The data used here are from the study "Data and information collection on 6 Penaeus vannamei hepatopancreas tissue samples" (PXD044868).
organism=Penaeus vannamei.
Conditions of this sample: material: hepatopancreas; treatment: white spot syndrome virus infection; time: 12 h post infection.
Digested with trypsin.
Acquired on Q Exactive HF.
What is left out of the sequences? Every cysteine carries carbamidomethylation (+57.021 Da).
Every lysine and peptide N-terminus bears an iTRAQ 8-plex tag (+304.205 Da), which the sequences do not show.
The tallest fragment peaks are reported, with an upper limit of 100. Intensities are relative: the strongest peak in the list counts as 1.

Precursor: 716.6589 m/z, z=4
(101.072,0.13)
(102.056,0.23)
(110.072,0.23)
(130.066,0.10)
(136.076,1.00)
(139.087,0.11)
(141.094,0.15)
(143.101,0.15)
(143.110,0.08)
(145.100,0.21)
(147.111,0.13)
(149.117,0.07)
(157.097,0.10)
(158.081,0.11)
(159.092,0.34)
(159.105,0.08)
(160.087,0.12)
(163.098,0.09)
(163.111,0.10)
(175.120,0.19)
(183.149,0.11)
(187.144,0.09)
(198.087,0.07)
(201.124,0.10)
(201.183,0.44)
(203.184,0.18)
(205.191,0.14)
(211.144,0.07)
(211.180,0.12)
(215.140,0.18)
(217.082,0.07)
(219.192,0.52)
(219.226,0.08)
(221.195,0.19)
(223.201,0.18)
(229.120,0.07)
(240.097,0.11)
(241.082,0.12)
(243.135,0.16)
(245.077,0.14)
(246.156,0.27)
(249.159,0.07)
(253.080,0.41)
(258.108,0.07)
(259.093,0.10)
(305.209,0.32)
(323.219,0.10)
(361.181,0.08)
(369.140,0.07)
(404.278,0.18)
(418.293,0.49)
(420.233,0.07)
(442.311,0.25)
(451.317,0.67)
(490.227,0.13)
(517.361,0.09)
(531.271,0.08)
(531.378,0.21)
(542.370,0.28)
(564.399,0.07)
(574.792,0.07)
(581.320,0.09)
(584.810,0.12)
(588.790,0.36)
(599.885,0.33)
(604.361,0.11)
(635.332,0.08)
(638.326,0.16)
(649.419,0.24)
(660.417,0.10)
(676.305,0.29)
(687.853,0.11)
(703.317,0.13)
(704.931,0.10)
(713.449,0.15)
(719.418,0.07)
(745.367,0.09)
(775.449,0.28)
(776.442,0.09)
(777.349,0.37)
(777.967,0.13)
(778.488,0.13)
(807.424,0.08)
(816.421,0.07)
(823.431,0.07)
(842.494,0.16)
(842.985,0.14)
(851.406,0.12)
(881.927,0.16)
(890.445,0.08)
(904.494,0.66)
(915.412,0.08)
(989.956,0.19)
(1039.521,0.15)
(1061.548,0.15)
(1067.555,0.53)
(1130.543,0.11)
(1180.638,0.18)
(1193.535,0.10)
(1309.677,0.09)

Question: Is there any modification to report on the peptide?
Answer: No, none to report.

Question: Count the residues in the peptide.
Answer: 16 residues in total.

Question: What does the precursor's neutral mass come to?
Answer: By the relation M = (m/z − 1.00728) × 4, M is 2862.606 Da.

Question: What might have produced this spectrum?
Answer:
#1 LLEDEYLEEQVDSIKK (almost certain)

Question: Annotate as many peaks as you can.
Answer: {"101.072": "Imm-Q", "102.056": "Imm-E", "136.076": "Imm-Y", "305.209": "whole tag", "418.293": "b1", "442.311": "y2++", "451.317": "y1", "531.378": "b2", "542.370": "y4++", "599.885": "y5++", "649.419": "y6++", "660.417": "b3", "704.931": "y7-NH3++", "713.449": "y7++", "775.449": "b4", "777.967": "y8++", "842.494": "y9++", "904.494": "b5", "1067.555": "b6", "1180.638": "b7", "1309.677": "b8"}

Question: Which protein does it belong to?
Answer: Ferritin (C7M84_017430, A0A423SK61), residues 129 to 144; number of other genes with the same peptide: 2.

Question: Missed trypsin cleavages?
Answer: The count is 1, after K15.